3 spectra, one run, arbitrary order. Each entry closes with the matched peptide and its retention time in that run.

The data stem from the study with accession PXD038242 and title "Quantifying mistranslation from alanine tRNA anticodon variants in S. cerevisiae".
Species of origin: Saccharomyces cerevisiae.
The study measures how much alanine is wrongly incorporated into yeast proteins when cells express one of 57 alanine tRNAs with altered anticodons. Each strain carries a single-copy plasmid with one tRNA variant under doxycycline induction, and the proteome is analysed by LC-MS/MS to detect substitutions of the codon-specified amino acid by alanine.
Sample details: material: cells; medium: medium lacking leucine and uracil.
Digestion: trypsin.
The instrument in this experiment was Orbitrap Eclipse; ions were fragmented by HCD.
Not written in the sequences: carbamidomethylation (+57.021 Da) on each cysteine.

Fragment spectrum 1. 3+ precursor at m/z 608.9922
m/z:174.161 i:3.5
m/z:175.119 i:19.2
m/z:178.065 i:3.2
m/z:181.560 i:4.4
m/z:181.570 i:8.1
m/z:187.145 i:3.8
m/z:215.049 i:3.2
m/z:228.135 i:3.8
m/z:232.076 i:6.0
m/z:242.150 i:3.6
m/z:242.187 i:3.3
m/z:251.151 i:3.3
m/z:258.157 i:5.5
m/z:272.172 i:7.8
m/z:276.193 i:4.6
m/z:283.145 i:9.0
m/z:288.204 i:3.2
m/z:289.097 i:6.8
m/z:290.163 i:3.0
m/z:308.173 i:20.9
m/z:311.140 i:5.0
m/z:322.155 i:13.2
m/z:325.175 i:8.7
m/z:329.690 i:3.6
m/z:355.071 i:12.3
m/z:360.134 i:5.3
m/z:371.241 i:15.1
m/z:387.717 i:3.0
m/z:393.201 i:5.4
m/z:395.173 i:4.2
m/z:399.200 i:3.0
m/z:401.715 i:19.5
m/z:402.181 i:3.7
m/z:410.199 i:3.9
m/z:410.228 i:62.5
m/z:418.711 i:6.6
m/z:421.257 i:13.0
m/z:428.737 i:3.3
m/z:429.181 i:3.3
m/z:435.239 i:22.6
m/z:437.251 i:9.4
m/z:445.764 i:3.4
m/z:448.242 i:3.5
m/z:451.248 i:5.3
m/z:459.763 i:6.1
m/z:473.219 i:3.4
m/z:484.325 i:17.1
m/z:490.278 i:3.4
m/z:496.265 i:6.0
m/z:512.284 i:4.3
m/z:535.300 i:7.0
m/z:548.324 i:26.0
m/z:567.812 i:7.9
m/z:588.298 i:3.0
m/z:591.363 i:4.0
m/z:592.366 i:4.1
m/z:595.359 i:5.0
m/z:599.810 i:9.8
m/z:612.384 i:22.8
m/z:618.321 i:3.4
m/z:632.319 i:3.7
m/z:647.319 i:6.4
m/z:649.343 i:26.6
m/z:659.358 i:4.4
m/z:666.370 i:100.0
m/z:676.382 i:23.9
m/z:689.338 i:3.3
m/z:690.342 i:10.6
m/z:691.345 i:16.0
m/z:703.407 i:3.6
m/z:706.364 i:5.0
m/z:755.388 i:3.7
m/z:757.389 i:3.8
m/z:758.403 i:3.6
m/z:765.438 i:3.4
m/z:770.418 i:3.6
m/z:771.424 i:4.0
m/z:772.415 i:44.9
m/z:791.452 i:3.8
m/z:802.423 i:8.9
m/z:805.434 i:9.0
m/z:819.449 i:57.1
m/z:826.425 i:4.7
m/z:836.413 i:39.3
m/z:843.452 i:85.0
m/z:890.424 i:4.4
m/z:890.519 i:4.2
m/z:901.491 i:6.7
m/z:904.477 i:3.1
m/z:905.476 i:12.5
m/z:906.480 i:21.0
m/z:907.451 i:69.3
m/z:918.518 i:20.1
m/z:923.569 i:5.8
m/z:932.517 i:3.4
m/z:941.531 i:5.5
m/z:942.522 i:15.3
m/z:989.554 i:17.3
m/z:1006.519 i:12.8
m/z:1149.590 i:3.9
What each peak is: {"y1 +R": 175.119, "y2 +M[+15.9949]": 322.155, "y3 +I": 435.239, "y4 +L": 548.324, "y5 +Q": 676.382, "y6 +C": 836.413, "y6(2+)": 418.711, "y7 +A": 907.451, "y8 +V": 1006.519, "b3 +GIH": 308.173, "b4 +I": 421.257, "b5 +N": 535.300, "b6 +N": 649.343, "b6(2+)": 325.175, "b7 +K[+42.0106]": 819.449, "b7(2+)": 410.228, "b8 +V": 918.518, "b8(2+)": 459.763, "b9 +A": 989.554, "b10 +C": 1149.590, "y2-CH4SO": 258.157, "y3-CH4SO": 371.241, "y4-CH4SO": 484.325, "y5-CH4SO": 612.384, "y5-NH3": 659.358, "y6-CH4SO": 772.415, "y6-NH3(2+)": 410.199, "y7-CH4SO": 843.452, "y7-NH3": 890.424, "y8-CH4SO": 942.522, "b3-H2O": 290.163, "b6-NH3": 632.319, "b7-NH3": 802.423, "b7-NH3(2+)": 401.715, "b8-NH3": 901.491, "b8-NH3(2+)": 451.248, "a7": 791.452, "a8": 890.519, "internal-IN": 228.135, "internal-AC": 232.076, "internal-QL": 242.150, "internal-IH": 251.151, "internal-CQ": 289.097, "internal-ACQ": 360.134, "internal-NNK[+42.0106]": 399.200, "internal-CQL": 402.181, "internal-ACQL": 473.219, "internal-INNK[+42.0106]": 512.284}
Top candidate: GIHINNK[+42.0106]VACQLIM[+15.9949]R [0.99]
RT: 52.5 min

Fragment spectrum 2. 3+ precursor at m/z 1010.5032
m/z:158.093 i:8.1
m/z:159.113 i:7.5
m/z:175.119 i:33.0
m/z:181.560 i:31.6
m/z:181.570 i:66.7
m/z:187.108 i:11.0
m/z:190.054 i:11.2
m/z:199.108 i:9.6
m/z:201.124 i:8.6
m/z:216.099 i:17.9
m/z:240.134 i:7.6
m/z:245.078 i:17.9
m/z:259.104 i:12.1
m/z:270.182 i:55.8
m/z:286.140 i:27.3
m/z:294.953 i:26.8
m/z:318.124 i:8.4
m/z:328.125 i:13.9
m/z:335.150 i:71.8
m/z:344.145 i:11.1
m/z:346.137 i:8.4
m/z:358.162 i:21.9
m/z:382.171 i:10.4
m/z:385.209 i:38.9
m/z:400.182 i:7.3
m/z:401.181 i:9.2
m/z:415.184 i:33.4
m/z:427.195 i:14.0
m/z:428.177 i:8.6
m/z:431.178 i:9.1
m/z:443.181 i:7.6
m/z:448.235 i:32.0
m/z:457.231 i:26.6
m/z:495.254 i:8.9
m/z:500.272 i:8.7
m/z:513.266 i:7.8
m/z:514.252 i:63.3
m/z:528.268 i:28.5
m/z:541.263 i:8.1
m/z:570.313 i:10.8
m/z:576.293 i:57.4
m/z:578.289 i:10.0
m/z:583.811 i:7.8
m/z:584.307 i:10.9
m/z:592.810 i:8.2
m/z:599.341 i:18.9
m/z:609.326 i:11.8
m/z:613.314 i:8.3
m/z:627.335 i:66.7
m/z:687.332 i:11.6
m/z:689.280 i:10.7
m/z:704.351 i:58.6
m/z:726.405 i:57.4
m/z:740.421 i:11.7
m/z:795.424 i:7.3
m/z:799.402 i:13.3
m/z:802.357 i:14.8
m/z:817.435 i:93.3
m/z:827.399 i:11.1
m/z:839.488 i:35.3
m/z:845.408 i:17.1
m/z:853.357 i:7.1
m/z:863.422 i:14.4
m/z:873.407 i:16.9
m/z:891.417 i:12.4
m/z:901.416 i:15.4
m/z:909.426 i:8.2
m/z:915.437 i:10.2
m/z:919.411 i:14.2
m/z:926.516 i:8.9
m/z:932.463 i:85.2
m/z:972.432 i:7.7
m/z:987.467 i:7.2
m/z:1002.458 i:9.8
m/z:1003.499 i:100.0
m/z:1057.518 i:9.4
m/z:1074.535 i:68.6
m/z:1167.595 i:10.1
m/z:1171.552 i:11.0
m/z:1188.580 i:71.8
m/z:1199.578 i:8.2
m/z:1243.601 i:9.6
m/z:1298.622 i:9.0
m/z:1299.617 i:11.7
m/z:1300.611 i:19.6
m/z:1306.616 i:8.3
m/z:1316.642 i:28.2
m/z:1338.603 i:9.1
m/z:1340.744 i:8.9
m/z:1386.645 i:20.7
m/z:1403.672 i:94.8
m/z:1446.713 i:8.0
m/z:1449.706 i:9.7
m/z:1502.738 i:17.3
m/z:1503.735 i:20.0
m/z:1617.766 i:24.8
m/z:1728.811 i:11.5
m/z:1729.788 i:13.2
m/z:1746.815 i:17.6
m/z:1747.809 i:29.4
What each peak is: {"y1 +R": 175.119, "y2 +C": 335.150, "y3 +I": 448.235, "y4 +Q": 576.293, "y5 +Q": 704.351, "y6 +L": 817.435, "y7 +D": 932.463, "y8 +A": 1003.499, "y9 +A": 1074.535, "y10 +N": 1188.580, "y11 +Q": 1316.642, "y12 +S": 1403.672, "y13 +V": 1502.738, "y14 +D": 1617.766, "y15 +E": 1746.815, "b2 +VK[+42.0106]": 270.182, "b3 +D": 385.209, "b4 +E": 514.252, "b5 +I": 627.335, "b6 +V": 726.405, "b7 +L": 839.488, "b8 +S": 926.516, "b11(2+) +GNS": 592.810, "y1-NH3": 158.093, "y2-NH3": 318.124, "y5-NH3": 687.332, "y7-NH3": 915.437, "y9-NH3": 1057.518, "y10-NH3": 1171.552, "y11-H2O": 1298.622, "y11-NH3": 1299.617, "y12-NH3": 1386.645, "y15-H2O": 1728.811, "y15-NH3": 1729.788, "b5-H2O": 609.326, "b11-NH3": 1167.595, "b11-H2O(2+)": 583.811, "a5": 599.341, "internal-SV-CO": 159.113, "internal-SV": 187.108, "internal-LS": 201.124, "internal-SQ": 216.099, "internal-DE": 245.078, "internal-SGN": 259.104, "internal-K[+42.0106]D": 286.140, "internal-VED": 344.145, "internal-SGNS": 346.137, "internal-DEI": 358.162, "internal-SQNA": 401.181, "internal-K[+42.0106]DE": 415.184, "internal-SVED": 431.178, "internal-DEIV": 457.231, "internal-K[+42.0106]DEI": 528.268, "b11-H2O(2+) 13C": 584.307, "y13 13C": 1503.735, "y15 13C": 1747.809}
Top candidate: VK[+42.0106]DEIVLSGNSVEDVSQNAADLQQICR [0.99]
RT: 69.8 min

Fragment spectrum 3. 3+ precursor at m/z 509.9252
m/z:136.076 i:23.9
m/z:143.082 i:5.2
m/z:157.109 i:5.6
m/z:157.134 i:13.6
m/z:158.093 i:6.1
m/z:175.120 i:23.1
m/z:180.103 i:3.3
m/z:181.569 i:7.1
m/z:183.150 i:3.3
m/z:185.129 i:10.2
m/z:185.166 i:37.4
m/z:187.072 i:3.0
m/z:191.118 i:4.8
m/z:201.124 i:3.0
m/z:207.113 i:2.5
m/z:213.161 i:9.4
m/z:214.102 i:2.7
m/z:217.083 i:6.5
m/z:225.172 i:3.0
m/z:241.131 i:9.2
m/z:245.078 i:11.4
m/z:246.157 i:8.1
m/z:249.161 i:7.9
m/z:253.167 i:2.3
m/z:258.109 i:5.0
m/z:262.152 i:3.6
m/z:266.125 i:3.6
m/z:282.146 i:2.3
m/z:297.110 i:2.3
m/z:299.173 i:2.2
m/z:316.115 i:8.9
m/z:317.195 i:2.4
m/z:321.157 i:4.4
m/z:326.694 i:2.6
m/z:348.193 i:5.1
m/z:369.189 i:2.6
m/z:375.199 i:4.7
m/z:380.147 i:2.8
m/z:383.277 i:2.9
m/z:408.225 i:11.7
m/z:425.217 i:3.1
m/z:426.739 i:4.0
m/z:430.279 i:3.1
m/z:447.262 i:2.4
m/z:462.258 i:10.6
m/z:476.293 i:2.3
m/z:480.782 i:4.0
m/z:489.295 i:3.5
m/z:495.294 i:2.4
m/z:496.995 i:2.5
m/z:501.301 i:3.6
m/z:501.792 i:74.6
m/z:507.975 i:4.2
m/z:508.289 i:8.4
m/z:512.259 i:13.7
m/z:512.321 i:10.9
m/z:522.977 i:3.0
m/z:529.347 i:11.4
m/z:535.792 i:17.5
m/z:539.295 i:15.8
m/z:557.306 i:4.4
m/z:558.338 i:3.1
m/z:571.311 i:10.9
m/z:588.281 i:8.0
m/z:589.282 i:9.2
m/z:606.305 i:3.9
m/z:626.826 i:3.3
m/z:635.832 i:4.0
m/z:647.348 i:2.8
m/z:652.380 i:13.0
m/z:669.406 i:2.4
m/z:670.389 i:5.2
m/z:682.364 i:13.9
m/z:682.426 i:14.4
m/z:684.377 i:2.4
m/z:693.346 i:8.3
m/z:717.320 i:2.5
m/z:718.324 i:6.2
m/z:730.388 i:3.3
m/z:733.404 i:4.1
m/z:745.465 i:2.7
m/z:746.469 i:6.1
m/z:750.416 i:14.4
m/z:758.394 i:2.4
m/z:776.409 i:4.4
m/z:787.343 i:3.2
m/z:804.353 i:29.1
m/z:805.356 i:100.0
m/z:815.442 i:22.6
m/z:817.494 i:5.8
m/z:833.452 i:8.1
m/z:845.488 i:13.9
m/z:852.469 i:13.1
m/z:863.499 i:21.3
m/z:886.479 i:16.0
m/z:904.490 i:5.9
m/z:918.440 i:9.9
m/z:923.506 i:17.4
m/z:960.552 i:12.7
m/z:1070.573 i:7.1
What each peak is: {"y1 +R": 175.120, "y2 +A": 246.157, "y3 +E": 375.199, "y4 +H": 512.259, "y5 +K[+42.0106]": 682.364, "y6 +K[+42.0106]": 852.469, "y6(2+)": 426.739, "y7 +A": 923.506, "y7(2+)": 462.258, "y8 +F": 1070.573, "y8(2+)": 535.792, "y9(2+) +A": 571.311, "y10(2+) +E": 635.832, "y11(2+) +D": 693.346, "b2 +AA": 143.082, "b3 +D": 258.109, "y1-H2O": 157.109, "y1-NH3": 158.093, "y10-H2O(2+)": 626.826}
Top candidate: AADEAFAK[+42.0106]K[+42.0106]HEAR [0.90]
RT: 25.4 min